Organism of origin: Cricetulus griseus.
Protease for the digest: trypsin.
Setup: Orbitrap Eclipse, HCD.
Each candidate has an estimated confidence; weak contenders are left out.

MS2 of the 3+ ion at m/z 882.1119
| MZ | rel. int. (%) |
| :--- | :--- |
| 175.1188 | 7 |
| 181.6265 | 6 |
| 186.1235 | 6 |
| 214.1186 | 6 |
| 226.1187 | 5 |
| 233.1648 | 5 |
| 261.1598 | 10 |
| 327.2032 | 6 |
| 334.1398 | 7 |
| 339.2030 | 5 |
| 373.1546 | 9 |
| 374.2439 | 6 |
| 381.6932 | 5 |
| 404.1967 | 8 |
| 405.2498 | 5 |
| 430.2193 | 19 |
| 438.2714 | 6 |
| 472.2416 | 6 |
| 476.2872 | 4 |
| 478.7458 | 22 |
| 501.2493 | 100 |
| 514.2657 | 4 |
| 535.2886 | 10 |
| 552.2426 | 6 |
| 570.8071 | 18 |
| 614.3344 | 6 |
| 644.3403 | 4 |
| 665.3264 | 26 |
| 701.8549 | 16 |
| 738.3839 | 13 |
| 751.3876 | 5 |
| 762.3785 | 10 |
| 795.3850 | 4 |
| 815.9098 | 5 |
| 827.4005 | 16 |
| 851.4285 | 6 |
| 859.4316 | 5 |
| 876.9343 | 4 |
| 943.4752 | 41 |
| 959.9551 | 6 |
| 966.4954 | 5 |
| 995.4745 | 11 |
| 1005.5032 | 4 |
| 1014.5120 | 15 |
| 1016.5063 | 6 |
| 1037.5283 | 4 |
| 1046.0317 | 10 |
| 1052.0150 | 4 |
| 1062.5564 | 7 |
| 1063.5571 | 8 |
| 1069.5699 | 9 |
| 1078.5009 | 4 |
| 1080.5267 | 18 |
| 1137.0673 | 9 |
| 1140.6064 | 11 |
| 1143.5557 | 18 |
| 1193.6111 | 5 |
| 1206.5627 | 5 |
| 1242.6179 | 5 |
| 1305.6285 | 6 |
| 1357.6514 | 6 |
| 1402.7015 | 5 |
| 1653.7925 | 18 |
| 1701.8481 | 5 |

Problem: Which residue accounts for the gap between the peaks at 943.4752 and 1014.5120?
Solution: Taking the difference yields 71.0368, in agreement with alanine (A), residue mass 71.0371.

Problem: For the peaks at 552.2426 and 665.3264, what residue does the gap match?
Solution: Gap of 113.0838 observed, consistent with residue mass 113.0841 for leucine or isoleucine (L/I).

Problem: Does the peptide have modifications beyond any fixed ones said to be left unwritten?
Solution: Modified: yes (carbamidomethylation on C23).

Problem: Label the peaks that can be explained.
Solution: 334.1398 internal AFD, 381.6932 b7++, 404.1967 y3, 405.2498 internal LPPP, 430.2193 b8++, 472.2416 y8++, 476.2872 internal PPPIA, 478.7458 b9++, 501.2493 y4, 535.2886 b10++, 552.2426 b5, 570.8071 b11++, 614.3344 y5, 644.3403 b12++, 665.3264 b6, 701.8549 b13++, 751.3876 b14++, 762.3785 b7, 815.9098 b15++, 851.4285 b16++, 859.4316 b8, 943.4752 y8, 1014.5120 y9, 1069.5699 b10, 1140.6064 b11, 1143.5557 y10, 1242.6179 y11, 1357.6514 y12, 1402.7015 b13, 1701.8481 b16

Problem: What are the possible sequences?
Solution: LDGHELPPPIAFDVEAPTMLPPC[+57.0215]K
Conf.: near certain
Could also be: none in contention

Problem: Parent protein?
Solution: Nuclear RNA export factor 1 (H671_3g9643, G3II27), residues 353 to 376; number of other genes with the same peptide: 1.

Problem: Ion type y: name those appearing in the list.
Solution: y3, y4, y5, y8, y9, y10, y11 and y12.

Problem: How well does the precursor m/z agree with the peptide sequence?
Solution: Taking 882.1098 as the calculated m/z, the error equals +2.3 ppm.

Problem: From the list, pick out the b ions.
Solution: b5, b6, b7, b8, b9, b10, b11, b12, b13, b14, b15 and b16.